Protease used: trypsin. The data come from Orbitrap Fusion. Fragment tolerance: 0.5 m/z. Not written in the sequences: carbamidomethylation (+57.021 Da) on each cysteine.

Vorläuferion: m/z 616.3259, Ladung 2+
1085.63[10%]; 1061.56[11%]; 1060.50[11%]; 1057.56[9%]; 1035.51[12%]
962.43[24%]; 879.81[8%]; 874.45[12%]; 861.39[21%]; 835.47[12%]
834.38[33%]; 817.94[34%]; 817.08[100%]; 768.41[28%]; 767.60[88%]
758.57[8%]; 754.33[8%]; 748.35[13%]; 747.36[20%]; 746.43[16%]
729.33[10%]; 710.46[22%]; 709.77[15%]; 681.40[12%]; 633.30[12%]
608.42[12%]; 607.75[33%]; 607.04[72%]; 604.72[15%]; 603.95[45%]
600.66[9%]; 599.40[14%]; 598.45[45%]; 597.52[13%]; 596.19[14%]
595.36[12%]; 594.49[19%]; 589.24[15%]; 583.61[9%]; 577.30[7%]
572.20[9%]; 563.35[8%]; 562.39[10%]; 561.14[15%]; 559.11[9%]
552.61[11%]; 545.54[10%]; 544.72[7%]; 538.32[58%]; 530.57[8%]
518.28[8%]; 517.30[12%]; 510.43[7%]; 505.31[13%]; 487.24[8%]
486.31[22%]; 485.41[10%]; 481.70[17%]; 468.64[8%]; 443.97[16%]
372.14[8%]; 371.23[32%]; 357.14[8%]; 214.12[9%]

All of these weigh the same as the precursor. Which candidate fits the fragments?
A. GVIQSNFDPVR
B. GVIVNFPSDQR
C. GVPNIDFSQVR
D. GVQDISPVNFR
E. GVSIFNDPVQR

The answer is A. Matched b and y ions per candidate: 13 for A, 5 for B, 4 for C, 3 for D and 3 for E.

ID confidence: 99%
Fragment assignments: 371.23 y3, 372.14 y3 13C, 481.70 y8(2+), 485.41 b5, 486.31 y4, 487.24 y4 13C, 538.32 y9(2+), 607.04 p-18(2+), 633.30 y5, 729.33 b7-17 or y6-18, 746.43 b7, 747.36 y6, 834.38 y7, 835.47 y7 13C, 861.39 b8, 962.43 y8, 1057.56 b10